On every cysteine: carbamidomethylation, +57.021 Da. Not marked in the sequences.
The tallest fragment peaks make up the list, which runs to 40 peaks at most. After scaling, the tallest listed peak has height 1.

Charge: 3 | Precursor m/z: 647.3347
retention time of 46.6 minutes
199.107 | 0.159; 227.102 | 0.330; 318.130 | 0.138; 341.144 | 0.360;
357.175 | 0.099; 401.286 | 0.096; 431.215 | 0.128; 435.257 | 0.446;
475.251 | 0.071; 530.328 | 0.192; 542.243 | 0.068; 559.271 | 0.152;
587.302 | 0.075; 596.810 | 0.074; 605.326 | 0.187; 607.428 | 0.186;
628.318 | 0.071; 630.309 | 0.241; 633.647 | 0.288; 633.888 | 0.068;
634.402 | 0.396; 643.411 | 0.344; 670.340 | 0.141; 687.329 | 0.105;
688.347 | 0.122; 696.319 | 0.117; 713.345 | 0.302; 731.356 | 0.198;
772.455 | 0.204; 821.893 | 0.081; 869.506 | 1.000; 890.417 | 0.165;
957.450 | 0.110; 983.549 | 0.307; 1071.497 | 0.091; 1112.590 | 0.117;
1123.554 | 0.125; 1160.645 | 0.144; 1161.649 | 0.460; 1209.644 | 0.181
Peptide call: [+43.0058]-HHLGAATPENPEIELLR
Confidence: 0.99
Calculated monoisotopic mass: 1938.9912 Da; Precursor error: -4.6 ppm; Explained intensity: 67%; Backbone bonds with an ion: 12 of 16; Protein: c-Myc-binding protein (MYCBP, Q99417); Organism: Homo sapiens
Fragment assignments: 199.107 internal TP, 227.102 internal PE, 318.130 b2, 341.144 internal PEN, 357.175 b7-H2O²⁺, 401.286 y3, 431.215 b3, 435.257 y7²⁺, 530.328 y4, 559.271 b5, 596.810 y10-NH3²⁺, 605.326 y10²⁺, 630.309 b6, 643.411 y5, 713.345 b7-H2O, 731.356 b7, 772.455 y6, 869.506 y7, 957.450 b9, 983.549 y8, 1071.497 b10, 1112.590 y9, 1209.644 y10

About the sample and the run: The origin of the sample is Homo sapiens. Conditions of this sample: strain: BT-474; material: cultured breast cancer cells; extract: full proteome, hydrophilic strong anion exchange fractionation; fraction: 13. Proteolysis was carried out with trypsin. Peptide fragmentation: HCD.